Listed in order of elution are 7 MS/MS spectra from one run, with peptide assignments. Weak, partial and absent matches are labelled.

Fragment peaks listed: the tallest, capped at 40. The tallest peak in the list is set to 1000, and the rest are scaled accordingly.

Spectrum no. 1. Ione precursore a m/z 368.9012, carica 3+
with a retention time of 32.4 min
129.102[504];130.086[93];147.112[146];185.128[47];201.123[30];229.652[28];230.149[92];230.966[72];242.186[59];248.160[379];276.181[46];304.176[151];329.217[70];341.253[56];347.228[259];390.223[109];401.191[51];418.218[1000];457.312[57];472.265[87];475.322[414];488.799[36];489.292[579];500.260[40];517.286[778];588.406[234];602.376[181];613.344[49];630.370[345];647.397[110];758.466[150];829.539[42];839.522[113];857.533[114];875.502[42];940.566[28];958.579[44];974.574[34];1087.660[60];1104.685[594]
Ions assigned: 147.112 [y1 +K] | 248.160 [y2 +T] | 347.228 [y3 +V] | 475.322 [y4 +K] | 588.406 [y5 +L] | 304.176 [b2 +RF] | 418.218 [b3 +N] | 517.286 [b4 +V] | 630.370 [b5 +L] | 758.466 [b6 +K] | 857.533 [b7 +V] | 958.579 [b8 +T] | 129.102 [y1-H2O] | 130.086 [y1-NH3] | 230.149 [y2-H2O] | 329.217 [y3-H2O] | 457.312 [y4-H2O] | 229.652 [y4-NH3++] | 401.191 [b3-NH3] | 500.260 [b4-NH3] | 613.344 [b5-NH3] | 839.522 [b7-H2O] | 940.566 [b8-H2O] | 276.181 [a2] | 390.223 [a3] | 489.292 [a4] | 602.376 [a5] | 829.539 [a7] | 1104.685 [precursor] | 201.123 [int(VT)] | 242.186 [int(LK)] | 341.253 [int(VLK)]
Peptide matches:
1. RFNVLKVTK [secure, 99%]
Matched intensity: 93%
Measured neutral mass: 1103.682 Da

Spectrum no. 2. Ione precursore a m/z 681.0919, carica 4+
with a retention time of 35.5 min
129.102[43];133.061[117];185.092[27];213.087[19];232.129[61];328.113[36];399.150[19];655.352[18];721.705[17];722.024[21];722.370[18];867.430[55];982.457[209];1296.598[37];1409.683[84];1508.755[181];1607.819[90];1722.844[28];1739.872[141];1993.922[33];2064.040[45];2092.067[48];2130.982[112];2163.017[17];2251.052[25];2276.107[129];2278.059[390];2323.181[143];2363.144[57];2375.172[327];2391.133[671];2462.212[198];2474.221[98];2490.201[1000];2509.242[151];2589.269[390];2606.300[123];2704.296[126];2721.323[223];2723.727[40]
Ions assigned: 133.061 [y1 +D-[Amidated]] | 232.129 [y2 +V] | 1508.755 [y13] | 2278.059 [b19] | 2391.133 [b20 +L] | 2490.201 [b21 +V] | 2589.269 [b22 +V] | 2462.212 [y21-NH3] | 2363.144 [a20] | 2721.323 [precursor]
Peptide matches:
1. LEHSIDVYQKRCEAFGWNTLVVD-[Amidated] [uncertain, 60%]
Measured neutral mass: 2720.338 Da

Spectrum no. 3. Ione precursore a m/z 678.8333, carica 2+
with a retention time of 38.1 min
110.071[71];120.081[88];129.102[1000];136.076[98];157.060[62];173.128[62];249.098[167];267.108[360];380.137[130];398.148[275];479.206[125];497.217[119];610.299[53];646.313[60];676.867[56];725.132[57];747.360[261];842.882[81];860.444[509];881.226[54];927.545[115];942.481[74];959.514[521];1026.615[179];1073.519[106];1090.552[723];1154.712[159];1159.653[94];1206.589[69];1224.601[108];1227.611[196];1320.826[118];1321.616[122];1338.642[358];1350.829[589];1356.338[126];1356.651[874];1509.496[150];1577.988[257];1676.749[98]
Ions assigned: 646.313 [y5] | 747.360 [y6 +T] | 860.444 [y7 +I] | 959.514 [y8 +V] | 1090.552 [y9 +M] | 1227.611 [y10 +H] | 267.108 [b2 +EH] | 398.148 [b3 +M] | 497.217 [b4 +V] | 610.299 [b5 +I] | 1224.601 [b10] | 942.481 [y8-NH3] | 1073.519 [y9-NH3] | 249.098 [b2-H2O] | 380.137 [b3-H2O] | 479.206 [b4-H2O] | 1206.589 [b10-H2O] | 1356.651 [precursor] | 110.071 [Imm-H]
Peptide matches:
1. EHMVITDRIEN [secure, 99%]
Matched intensity: 55%
Measured neutral mass: 1355.652 Da

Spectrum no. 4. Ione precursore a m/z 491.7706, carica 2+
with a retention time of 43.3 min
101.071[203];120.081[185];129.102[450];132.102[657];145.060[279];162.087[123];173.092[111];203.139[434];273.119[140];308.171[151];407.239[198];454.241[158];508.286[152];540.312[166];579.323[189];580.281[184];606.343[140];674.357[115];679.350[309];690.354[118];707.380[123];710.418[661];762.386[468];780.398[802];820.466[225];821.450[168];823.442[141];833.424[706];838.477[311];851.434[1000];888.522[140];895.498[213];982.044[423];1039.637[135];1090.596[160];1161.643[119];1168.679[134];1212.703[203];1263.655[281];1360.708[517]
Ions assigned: 132.102 [y1 +L] | 203.139 [y2 +A] | 540.312 [y5 +HVT] | 710.418 [y7 +GL] | 838.477 [y8 +Q] | 895.498 [y9 +G] | 145.060 [b2 +SG] | 273.119 [b3 +Q] | 580.281 [b6 +GLH] | 679.350 [b7 +V] | 780.398 [b8 +T] | 851.434 [b9 +A] | 820.466 [y8-H2O] | 821.450 [y8-NH3] | 762.386 [b8-H2O] | 833.424 [b9-H2O] | 823.442 [a9] | 173.092 [int(TA)] | 308.171 [int(GLH)] | 407.239 [int(GLHV)] | 101.071 [Imm-Q]
Peptide matches:
1. SGQGLHVTAL [secure, 99%]
Matched intensity: 66%
Measured neutral mass: 981.527 Da

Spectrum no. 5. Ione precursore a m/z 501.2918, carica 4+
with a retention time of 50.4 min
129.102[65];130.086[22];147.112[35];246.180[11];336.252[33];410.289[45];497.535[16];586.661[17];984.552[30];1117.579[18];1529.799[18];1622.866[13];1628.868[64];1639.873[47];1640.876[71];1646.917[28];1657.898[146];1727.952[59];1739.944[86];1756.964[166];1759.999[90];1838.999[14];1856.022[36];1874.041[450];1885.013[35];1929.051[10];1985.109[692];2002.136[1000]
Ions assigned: 147.112 [y1 +K] | 246.180 [y2 +V] | 1117.579 [y10] | 1646.917 [y14] | 1759.999 [y15 +I] | 1874.041 [y16 +N] | 1657.898 [b14] | 1756.964 [b15 +V] | 1856.022 [b16 +V] | 129.102 [y1-H2O] | 130.086 [y1-NH3] | 984.552 [y9-H2O] | 1639.873 [b14-H2O] | 1640.876 [b14-NH3] | 1739.944 [b15-NH3] | 1838.999 [b16-NH3] | 2002.136 [precursor]
Peptide matches:
1. KNILRFLDAERDVSVVK [probable, 90%]
Matched intensity: 70%
Measured neutral mass: 2001.138 Da

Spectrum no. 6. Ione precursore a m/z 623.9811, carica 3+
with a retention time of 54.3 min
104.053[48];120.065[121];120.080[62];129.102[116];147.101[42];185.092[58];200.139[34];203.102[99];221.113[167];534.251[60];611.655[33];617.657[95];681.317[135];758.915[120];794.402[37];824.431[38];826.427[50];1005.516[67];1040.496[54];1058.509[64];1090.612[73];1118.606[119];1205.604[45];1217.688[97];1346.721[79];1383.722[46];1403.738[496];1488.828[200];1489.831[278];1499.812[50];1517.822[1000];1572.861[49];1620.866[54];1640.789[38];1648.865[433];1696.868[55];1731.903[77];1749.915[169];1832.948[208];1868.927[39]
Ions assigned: 534.251 [y5] | 681.317 [y6 +F] | 794.402 [y7 +I] | 1058.509 [b10-H2O] | 120.080 [Imm-F]
Peptide matches:
1. EPGEKSTVFTIFGSNKE [uncertain, 60%]
Measured neutral mass: 1868.921 Da

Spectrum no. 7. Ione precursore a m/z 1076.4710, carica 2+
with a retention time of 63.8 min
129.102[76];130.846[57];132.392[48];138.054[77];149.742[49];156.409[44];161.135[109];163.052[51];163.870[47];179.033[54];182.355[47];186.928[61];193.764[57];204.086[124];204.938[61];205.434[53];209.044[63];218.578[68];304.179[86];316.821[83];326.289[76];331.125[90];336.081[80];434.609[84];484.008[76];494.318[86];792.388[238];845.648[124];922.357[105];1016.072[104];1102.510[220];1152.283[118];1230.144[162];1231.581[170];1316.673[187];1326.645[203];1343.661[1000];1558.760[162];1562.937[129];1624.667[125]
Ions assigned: 922.357 [y8] | 792.388 [b6] | 1102.510 [b8 +YF] | 1343.661 [b10 +QI] | 1558.760 [b12 +SQ] | 1326.645 [b10-NH3] | 331.125 [int(SQD)]
Peptide matches:
1. ETYELRYFQISQDEDES [probable, 90%]
Matched intensity: 42%
Measured neutral mass: 2150.927 Da

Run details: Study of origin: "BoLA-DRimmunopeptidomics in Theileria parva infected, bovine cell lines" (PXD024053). Taxonomy: Bos taurus. Cell lysis, BoLA-I depletion then BoLA-DR immunoaffinity capture (ILA-21), acid elution, RP-HPLC fractionation with odd/even pooling; nanoLC-MS/MS on PepMap C18, HCD top20 on Orbitrap Fusion Lumos or Q Exactive HF-X. No enzymatic digestion preceded the measurement of these peptides.